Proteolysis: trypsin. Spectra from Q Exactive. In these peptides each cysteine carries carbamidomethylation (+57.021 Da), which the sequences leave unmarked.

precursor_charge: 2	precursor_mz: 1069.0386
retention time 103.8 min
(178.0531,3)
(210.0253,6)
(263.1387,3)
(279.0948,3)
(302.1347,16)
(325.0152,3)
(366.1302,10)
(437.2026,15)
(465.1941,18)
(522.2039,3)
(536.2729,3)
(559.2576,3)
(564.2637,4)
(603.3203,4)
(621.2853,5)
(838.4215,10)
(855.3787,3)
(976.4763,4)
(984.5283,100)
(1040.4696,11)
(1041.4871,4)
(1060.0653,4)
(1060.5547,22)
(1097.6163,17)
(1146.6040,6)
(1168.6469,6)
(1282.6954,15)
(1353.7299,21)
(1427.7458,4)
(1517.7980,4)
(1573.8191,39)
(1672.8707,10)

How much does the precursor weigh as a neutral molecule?
2136.063 Da, which is the difference m/z − 1.00728 multiplied by 2.

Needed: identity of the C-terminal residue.
Lysine [K].

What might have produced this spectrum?
VSDYVGYANAIPGARPLMDK [confident]

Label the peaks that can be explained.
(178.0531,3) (unknown)
(210.0253,6) (unknown)
(263.1387,3) (int. YV)
(279.0948,3) (int. DY)
(302.1347,16) (b3)
(325.0152,3) (unknown)
(366.1302,10) (int. SDY)
(437.2026,15) (a4)
(465.1941,18) (b4)
(522.2039,3) (unknown)
(536.2729,3) (a5)
(559.2576,3) (unknown)
(564.2637,4) (b5)
(603.3203,4) (y5)
(621.2853,5) (b6)
(838.4215,10) (unknown)
(855.3787,3) (b8)
(976.4763,4) (unknown)
(984.5283,100) (y9)
(1040.4696,11) (b10)
(1041.4871,4) (unknown)
(1060.0653,4) (unknown)
(1060.5547,22) (unknown)
(1097.6163,17) (y10)
(1146.6040,6) (unknown)
(1168.6469,6) (y11)
(1282.6954,15) (y12)
(1353.7299,21) (y13)
(1427.7458,4) (unknown)
(1517.7980,4) (unknown)
(1573.8191,39) (y15)
(1672.8707,10) (y16)

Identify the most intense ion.
That's y9 at m/z 984.5283, in other words the last 9 residues (PGARPLMDK), charge 1+.

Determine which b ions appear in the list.
b3, b4, b5, b6, b8 and b10.